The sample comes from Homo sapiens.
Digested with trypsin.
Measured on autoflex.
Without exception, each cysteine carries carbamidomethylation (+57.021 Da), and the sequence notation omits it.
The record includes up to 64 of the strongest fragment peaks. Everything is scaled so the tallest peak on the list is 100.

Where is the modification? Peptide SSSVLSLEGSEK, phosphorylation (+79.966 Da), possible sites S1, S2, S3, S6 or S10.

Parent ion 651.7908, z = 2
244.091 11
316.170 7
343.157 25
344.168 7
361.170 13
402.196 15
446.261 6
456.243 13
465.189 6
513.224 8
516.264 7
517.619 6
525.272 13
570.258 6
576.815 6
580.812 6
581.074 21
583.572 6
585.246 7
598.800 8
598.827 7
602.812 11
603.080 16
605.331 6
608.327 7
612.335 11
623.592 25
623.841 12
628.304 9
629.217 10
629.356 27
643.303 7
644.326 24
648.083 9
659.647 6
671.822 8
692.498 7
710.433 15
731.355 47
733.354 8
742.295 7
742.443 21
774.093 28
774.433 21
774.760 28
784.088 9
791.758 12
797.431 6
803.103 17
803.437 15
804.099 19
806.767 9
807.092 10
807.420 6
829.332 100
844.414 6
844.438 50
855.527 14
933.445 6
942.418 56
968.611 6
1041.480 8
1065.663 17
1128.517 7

The ions y5 at 629.217 and y6 at 742.295 fit S10 and not S6. The evidence from b4 at 361.170, y7 at 829.332 and y8 at 942.418 fits S10 and not S3. b4 at 361.170, y7 at 829.332 and y8 at 942.418 can be matched with the modification on S10, but not with it on S2. With the modification at S10, the peptide reads SSSVLSLEGS[Phospho]EK.

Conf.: 99%
Ions assigned: 829.33: y7, 942.42: y8, 844.44: y8-H3PO4, 731.36: y7-H3PO4, 343.16: b4-H2O, 644.33: y6-H3PO4, 402.20: y4-H3PO4, 361.17: b4, 456.24: b5-H2O, 244.09: b3-H2O, 602.81: precursor-H3PO4^2, 629.22: y5, 1041.48: y9, 742.30: y6, 1128.52: y10